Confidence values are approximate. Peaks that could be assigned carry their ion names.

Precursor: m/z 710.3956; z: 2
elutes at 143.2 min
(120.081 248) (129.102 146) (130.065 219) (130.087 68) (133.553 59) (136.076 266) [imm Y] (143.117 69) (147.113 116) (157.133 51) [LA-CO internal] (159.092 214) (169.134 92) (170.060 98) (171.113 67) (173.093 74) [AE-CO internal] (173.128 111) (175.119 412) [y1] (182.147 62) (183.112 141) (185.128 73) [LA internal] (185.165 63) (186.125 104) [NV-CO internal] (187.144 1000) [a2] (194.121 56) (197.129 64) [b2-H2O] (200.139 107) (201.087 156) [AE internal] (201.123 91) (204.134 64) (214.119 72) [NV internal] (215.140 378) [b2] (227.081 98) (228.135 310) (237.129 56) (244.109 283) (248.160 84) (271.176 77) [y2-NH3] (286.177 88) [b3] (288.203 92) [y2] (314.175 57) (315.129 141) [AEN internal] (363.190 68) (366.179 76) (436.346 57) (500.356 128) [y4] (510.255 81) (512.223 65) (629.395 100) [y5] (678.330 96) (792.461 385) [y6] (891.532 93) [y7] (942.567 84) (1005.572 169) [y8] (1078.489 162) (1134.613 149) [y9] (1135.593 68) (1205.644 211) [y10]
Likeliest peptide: TLAENVYEVILR (prob. 0.99)
Modified residues: none
Formula: C64H106N16O20
Calculated monoisotopic mass: 1418.7769 Da
Share of listed intensity explained: 53%
From protein: Protein-export protein SecB (secB, B4F139)
Organism: Proteus mirabilis
Peptide ends: one end was not made by the enzyme
Order not shown by the fragments: T1-L2, V9-I10

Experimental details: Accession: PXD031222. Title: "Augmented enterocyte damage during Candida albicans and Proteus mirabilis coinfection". Species listed for the study: Candida albicans and Proteus mirabilis HI4320. Experimental condition: strain: HI4320; medium: KBM cell culture medium; treatment: none (unconditioned medium); time: 5 h. For digestion, trypsin was used. Spectra were acquired on Q Exactive HF.